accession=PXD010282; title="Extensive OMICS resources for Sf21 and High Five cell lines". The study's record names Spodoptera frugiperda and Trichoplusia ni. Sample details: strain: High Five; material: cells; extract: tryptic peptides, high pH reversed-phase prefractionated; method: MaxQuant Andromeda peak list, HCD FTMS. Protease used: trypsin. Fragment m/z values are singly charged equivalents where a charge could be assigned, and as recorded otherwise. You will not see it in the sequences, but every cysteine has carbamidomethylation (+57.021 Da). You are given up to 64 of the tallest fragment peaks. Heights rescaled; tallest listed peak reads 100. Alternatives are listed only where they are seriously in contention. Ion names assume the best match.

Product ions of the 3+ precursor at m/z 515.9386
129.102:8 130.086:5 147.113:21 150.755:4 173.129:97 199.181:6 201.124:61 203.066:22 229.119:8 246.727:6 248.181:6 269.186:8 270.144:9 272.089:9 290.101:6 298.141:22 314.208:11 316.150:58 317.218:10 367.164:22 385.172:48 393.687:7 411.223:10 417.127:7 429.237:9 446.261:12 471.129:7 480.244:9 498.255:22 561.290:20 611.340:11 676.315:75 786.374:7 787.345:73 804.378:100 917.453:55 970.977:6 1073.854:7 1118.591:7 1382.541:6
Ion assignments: 129.102 -> y1-H2O, 130.086 -> y1-NH3, 147.113 -> y1, 173.129 -> a2, 201.124 -> b2, 203.066 -> int. DS, 229.119 -> int. ID, 298.141 -> int. IDS-H2O, 314.208 -> b3, 316.150 -> int. IDS, 317.218 -> y3, 393.687 -> y7-H2O²⁺, 411.223 -> b4-H2O, 417.127 -> int. DDEG, 429.237 -> b4, 446.261 -> y4, 498.255 -> b5-H2O, 561.290 -> y5, 611.340 -> b6-H2O, 676.315 -> y6, 787.345 -> y7-NH3, 804.378 -> y7, 917.453 -> y8
Proposed peptide: SLIDSLLQDDEGLK
P(correct): 99%
Modified residues: none
Calculated mass: 1544.7934 Da
Mass error: +0.4 ppm
Bond coverage: 10 of 13
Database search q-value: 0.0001
Neutral mass: 1544.794 Da
Order not fixed by the main ion series: S1-L2, S5-L6, G12-L13